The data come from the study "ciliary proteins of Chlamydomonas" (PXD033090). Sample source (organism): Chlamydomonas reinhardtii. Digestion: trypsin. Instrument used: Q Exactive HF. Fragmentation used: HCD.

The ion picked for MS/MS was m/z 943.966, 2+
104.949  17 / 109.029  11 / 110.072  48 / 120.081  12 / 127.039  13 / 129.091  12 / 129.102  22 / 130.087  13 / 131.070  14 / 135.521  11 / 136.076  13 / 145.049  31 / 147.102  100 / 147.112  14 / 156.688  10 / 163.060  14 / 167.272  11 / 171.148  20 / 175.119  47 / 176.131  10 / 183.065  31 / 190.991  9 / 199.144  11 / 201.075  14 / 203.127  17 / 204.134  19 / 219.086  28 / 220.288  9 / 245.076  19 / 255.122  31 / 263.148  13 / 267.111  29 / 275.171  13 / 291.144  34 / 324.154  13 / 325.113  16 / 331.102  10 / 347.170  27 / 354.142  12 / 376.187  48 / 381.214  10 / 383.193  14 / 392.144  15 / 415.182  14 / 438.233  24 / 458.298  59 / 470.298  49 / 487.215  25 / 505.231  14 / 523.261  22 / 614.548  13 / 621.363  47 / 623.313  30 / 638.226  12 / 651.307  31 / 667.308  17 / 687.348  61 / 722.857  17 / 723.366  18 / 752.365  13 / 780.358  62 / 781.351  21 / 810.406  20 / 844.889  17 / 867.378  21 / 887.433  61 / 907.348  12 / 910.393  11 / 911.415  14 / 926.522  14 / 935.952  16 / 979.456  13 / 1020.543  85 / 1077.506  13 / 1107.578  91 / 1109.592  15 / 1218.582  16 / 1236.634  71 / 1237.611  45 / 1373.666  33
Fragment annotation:
- 175.12: y_1 +R
- 523.26: y_4 +AYN
- 723.37: y_6 +SI
- 810.41: y_7 +S
- 1020.54: y_9 +PI
- 1107.58: y_10 +S
- 1236.63: y_11 +E
- 1373.67: y_12 +H
- 687.35: y_12^2
- 722.86: y_13^2 +A
- 844.89: y_15^2 +DE
- 199.14: b_2 +VV
- 651.31: b_6
- 780.36: b_7 +E
- 867.38: b_8 +S
- 1077.51: b_10 +PI
- 171.15: a_2
- 623.31: a_6
- 354.14: HES internal
- 415.18: VDEA internal
- 110.07: immonium H
- 136.08: immonium Y
Best hit: VVDEAHESPISSIAYNR
Match confidence: high
Close rivals: -
Explained intensity: 38%
Source protein: Uncharacterized protein (CHLRE_01g032150v5, A0A2K3E6T1)
Observed mass: 1885.917 Da
Order not shown by the fragments: D3-E4, P9-I10, S12-I13, A14-N16